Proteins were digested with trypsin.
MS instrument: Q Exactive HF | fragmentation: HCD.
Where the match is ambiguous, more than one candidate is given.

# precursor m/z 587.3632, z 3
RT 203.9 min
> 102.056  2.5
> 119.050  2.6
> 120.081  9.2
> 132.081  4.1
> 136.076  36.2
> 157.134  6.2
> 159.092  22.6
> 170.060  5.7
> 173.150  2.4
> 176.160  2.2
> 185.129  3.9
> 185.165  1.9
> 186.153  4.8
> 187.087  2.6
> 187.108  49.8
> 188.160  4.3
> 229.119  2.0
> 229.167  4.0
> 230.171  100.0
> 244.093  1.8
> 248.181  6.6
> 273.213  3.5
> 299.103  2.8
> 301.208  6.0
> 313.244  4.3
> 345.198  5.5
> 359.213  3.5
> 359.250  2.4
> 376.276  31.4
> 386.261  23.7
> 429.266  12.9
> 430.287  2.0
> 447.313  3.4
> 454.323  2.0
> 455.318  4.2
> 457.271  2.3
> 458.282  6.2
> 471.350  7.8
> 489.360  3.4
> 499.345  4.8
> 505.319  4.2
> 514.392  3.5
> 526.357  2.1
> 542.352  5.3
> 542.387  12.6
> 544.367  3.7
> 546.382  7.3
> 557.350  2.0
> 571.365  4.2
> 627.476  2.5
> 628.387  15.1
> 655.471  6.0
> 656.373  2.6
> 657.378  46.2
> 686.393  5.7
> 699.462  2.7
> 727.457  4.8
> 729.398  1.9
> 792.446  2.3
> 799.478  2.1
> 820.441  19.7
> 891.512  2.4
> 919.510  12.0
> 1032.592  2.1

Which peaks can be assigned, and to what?
ion	m/z
y2+	187.11
y3+	544.37
b1+	301.21
b2+	429.27
b3+	542.35
b4+	657.38
b5+	820.44
b6+	919.51
b7+	1032.59
y3-H2O+	526.36
a1+	273.21
a5+	792.45
a6+	891.51
internal ALK(+229.16)	542.39
internal LALK(+229.16)	655.47
immonium Y	136.08
tag ion	230.17

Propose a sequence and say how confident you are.
(+229.16)-AQLDYVLALK(+229.16)PA
Confidence in the match: almost certain

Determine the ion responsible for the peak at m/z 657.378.
m/z 657.378 is b4+: the first 4 residues (AQLD), charge 1+.

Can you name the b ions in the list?
b1, b2, b3, b4, b5, b6 and b7.

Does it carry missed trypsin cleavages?
Zero.

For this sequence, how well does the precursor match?
Referenced to the computed m/z of 587.3623, the error is +1.6 ppm.